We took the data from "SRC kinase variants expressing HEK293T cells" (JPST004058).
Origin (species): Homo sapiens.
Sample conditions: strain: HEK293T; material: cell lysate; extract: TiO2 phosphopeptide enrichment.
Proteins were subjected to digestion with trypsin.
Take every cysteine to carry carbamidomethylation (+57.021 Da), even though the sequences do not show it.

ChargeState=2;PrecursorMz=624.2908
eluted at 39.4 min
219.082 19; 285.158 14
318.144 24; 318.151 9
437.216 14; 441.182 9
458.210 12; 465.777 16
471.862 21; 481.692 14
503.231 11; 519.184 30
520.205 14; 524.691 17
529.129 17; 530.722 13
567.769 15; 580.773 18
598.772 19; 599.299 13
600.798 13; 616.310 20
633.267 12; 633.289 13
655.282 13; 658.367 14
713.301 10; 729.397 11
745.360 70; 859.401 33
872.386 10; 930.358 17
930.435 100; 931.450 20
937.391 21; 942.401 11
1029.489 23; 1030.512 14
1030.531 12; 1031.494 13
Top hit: SMVANLLY[Phospho]EK
Probability correct: 0.99
Monoisotopic mass: 1246.5669 Da; Mass error: +0.1 ppm; Matched intensity: 47%; From protein: Proteasome subunit beta type-3 (PSMB3, P49720); Taxon: Homo sapiens; Neutral mass: 1246.567 Da
Labelled peaks:
219.082 19 b2; 285.158 14 int(VAN)
318.144 24 n/a; 318.151 9 b3
437.216 14 n/a; 441.182 9 n/a
458.210 12 n/a; 465.777 16 n/a
471.862 21 n/a; 481.692 14 n/a
503.231 11 b5; 519.184 30 y3
520.205 14 n/a; 524.691 17 n/a
529.129 17 n/a; 530.722 13 n/a
567.769 15 n/a; 580.773 18 y9^2+
598.772 19 n/a; 599.299 13 n/a
600.798 13 n/a; 616.310 20 b6
633.267 12 n/a; 633.289 13 n/a
655.282 13 n/a; 658.367 14 n/a
713.301 10 n/a; 729.397 11 b7
745.360 70 y5; 859.401 33 y6
872.386 10 n/a; 930.358 17 n/a
930.435 100 y7; 931.450 20 n/a
937.391 21 n/a; 942.401 11 n/a
1029.489 23 y8; 1030.512 14 n/a
1030.531 12 n/a; 1031.494 13 n/a